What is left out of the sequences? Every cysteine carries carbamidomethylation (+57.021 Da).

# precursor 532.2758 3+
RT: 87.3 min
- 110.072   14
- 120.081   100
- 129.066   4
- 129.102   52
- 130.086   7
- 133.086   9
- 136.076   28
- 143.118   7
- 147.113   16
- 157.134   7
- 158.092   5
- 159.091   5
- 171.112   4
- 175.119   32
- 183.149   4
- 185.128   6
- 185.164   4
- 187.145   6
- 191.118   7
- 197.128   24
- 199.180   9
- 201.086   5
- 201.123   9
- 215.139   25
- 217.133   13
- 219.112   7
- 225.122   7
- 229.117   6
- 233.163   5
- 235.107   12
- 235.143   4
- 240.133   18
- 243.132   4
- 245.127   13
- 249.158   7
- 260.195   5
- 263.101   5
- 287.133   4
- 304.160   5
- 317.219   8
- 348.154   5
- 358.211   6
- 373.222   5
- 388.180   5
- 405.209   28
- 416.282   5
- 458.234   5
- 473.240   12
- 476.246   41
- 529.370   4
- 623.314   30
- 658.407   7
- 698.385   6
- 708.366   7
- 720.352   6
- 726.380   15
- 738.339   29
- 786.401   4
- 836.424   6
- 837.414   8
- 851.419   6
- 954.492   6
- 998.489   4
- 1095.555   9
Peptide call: ELEKPFLDFATER
Confidence: 0.99
Calculated monoisotopic mass: 1593.8039 Da | Precursor error: +1.1 ppm | Share of listed intensity explained: 59% | Bond coverage: 10 of 12 | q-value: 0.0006
Annotation: 175.119 -> y1, 304.160 -> y2, 405.209 -> y3, 476.246 -> y4, 623.314 -> y5, 738.339 -> y6, 851.419 -> y7, 998.489 -> y8, 1095.555 -> y9, 243.132 -> b2, 158.092 -> y1-NH3, 287.133 -> y2-NH3, 388.180 -> y3-NH3, 458.234 -> y4-H2O, 225.122 -> b2-H2O, 726.380 -> b6-H2O, 954.492 -> b8-H2O, 215.139 -> a2, 191.118 -> int. FA-CO, 201.123 -> int. LD-CO, 217.133 -> int. PF-CO, 219.112 -> int. FA, 229.117 -> int. LD, 235.107 -> int. DF-CO, 245.127 -> int. PF, 263.101 -> int. DF, 358.211 -> int. PFL, 373.222 -> int. KPF, 473.240 -> int. PFLD, 120.081 -> immonium F

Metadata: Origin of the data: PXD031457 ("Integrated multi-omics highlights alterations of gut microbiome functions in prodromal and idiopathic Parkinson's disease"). The proteins underwent trypsin digestion. MS/MS acquired on Q Exactive HF.